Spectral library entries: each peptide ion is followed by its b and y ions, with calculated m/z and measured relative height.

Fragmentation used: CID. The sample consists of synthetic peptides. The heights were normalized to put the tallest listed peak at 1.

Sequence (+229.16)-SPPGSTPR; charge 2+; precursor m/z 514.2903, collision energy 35
175.119=0.15 y1
230.629=0.37 y4²⁺
259.140=0.03 y5²⁺
272.172=0.09 y2
307.666=0.06 y6²⁺
317.202=0.59 b1
356.193=0.17 y7²⁺
373.219=0.03 y3
414.255=0.07 b2
460.251=0.09 y4
517.273=0.02 y5
568.329=0.07 b4
614.326=0.14 y6
655.361=0.11 b5
711.378=1.00 y7
756.409=0.35 b6
853.462=0.12 b7

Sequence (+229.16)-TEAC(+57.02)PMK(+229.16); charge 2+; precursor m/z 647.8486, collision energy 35
331.218=0.15 b1
376.276=0.27 y1
460.260=0.33 b2
507.316=0.04 y2
531.298=0.25 b3
604.369=1.00 y3
691.328=0.64 b4
764.400=0.21 y4
788.381=0.05 b5
835.437=0.33 y5
919.422=0.14 b6
964.479=0.11 y6

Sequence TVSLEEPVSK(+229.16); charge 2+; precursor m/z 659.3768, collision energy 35
201.123=0.05 b2
288.155=0.05 b3
376.276=0.76 y1
394.739=0.06 y5²⁺
401.239=0.06 b4
459.261=0.29 y6²⁺
463.308=1.00 y2
515.803=0.06 y7²⁺
530.282=0.29 b5
559.319=0.76 y8²⁺
562.376=0.35 y3
608.853=0.08 y9²⁺
756.377=0.13 b7
788.472=0.83 y5
855.446=0.19 b8
917.514=0.40 y6
942.478=0.19 b9
1030.598=0.08 y7
1117.630=0.10 y8

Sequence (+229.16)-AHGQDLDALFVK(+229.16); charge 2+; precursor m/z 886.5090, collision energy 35
301.207=0.09 b1
376.276=0.40 y1
438.266=0.22 b2
475.344=0.21 y2
483.746=0.06 b7²⁺
495.288=0.07 b3
519.264=0.09 b8²⁺
575.806=0.07 b9²⁺
622.413=0.39 y3
623.346=0.17 b4
649.341=0.02 b10²⁺
698.875=0.04 b11²⁺
735.497=0.16 y4
736.409=0.41 y11²⁺
738.373=0.69 b5
806.534=1.00 y5
851.457=0.12 b6
921.561=0.14 y6
966.484=0.86 b7
1034.645=0.56 y7
1037.521=0.17 b8
1149.672=0.17 y8
1150.605=0.30 b9
1277.730=0.06 y9
1297.674=0.23 b10
1334.752=0.32 y10
1396.742=0.32 b11
1471.811=0.20 y11

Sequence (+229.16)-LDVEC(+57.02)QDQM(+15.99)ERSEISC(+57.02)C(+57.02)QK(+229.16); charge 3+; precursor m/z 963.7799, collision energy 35
458.281=0.20 b2
686.392=0.10 b4
698.847=0.20 y9²⁺
868.893=0.40 b12²⁺
900.916=0.70 y12²⁺
911.428=0.30 y5
933.414=1.00 b13²⁺
1089.508=0.50 b7
1216.529=0.30 y17²⁺
1217.567=0.20 b8
1274.043=0.10 y18²⁺

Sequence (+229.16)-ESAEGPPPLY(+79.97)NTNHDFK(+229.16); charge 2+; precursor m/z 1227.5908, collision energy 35
359.213=0.08 b1
376.276=0.14 y1
446.245=0.16 b2
517.282=0.29 b3
523.344=1.00 y2
638.371=0.23 y3
646.325=0.97 b4
703.346=0.76 b5
775.430=0.23 y4
779.369=0.01 y10²⁺
800.399=0.19 b6
827.895=0.12 y11²⁺
876.421=0.12 y12²⁺
889.473=0.14 y5
897.452=0.09 b7
904.932=0.15 y13²⁺
908.909=0.03 b14²⁺
966.422=0.08 b15²⁺
969.453=0.02 y14²⁺
990.521=0.24 y6
994.504=0.03 b8
1004.972=0.04 y15²⁺
1039.957=0.10 b16²⁺
1048.488=0.24 y16²⁺
1104.564=0.27 y7
1107.588=0.19 b9
1347.593=0.07 y8
1350.618=0.12 b10
1460.677=0.08 y9
1464.661=0.11 b11
1557.730=0.18 y10
1565.709=0.02 b12
1654.783=0.42 y11
1679.752=0.10 b13
1751.836=0.32 y12
1808.857=0.49 y13
1816.810=0.10 b14
1931.837=0.39 b15
1937.900=0.02 y14

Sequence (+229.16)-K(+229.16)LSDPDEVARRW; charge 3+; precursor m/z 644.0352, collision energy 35
344.206=0.02 y5²⁺
408.727=0.17 y6²⁺
451.789=0.22 b4²⁺
514.767=1.00 y8²⁺
557.829=0.03 b6²⁺
587.428=0.02 b1
615.797=0.01 y10²⁺
622.350=0.05 b7²⁺
700.512=0.01 b2
785.454=0.02 b10²⁺
902.571=0.46 b4
1028.527=0.02 y8
1114.651=0.03 b6

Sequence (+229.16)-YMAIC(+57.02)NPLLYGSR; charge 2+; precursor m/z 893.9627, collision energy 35
319.172=0.08 y3
393.234=0.47 b1
403.232=0.02 y7²⁺
460.253=0.02 y8²⁺
482.236=0.16 y4
524.274=0.54 b2
595.320=1.00 y5
697.850=0.03 y12²⁺
708.404=0.59 y6
805.457=0.46 y7
868.426=0.35 b5
919.500=0.32 y8
982.469=0.70 b6
1079.530=0.91 y9
1192.614=0.88 y10
1263.651=0.69 y11
1305.690=0.29 b9
1394.692=0.71 y12
1468.753=0.09 b10
1525.774=0.04 b11
1612.807=0.05 b12

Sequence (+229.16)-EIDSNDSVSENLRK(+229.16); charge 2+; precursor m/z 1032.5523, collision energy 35
359.213=0.09 b1
376.276=0.16 y1
472.297=0.09 b2
532.377=0.02 y2
581.343=0.13 y8²⁺
587.324=0.62 b3
638.857=0.04 y9²⁺
645.461=0.11 y3
674.356=0.04 b4
695.878=0.07 y10²⁺
739.394=0.51 y11²⁺
759.504=0.24 y4
788.399=0.04 b5
796.908=0.04 y12²⁺
853.450=0.18 y13²⁺
888.546=0.16 y5
903.426=1.00 b6
975.578=0.22 y6
990.458=0.22 b7
1074.647=0.02 y7
1089.526=0.09 b8
1161.679=0.98 y8
1176.558=0.02 b9
1276.706=0.09 y9
1305.601=0.13 b10
1390.749=0.04 y10
1477.781=0.53 y11
1532.728=0.02 b12
1592.808=0.13 y12
1688.829=0.11 b13
1705.892=0.07 y13

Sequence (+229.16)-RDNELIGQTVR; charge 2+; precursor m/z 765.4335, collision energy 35
274.187=0.03 y2
375.235=0.03 y3
386.271=0.30 b1
429.238=0.07 b5²⁺
501.298=0.42 b2
503.294=0.06 y4
514.290=0.01 b7²⁺
560.315=0.15 y5
572.801=0.03 y10²⁺
578.320=0.18 b8²⁺
615.341=0.18 b3
628.843=0.22 b9²⁺
673.399=0.15 y6
678.378=0.39 b10²⁺
744.384=0.79 b4
786.483=0.57 y7
857.468=0.12 b5
915.526=0.15 y8
970.552=0.19 b6
1027.573=0.09 b7
1029.569=1.00 y9
1144.596=0.85 y10
1155.632=0.13 b8
1256.680=0.10 b9
1355.748=0.43 b10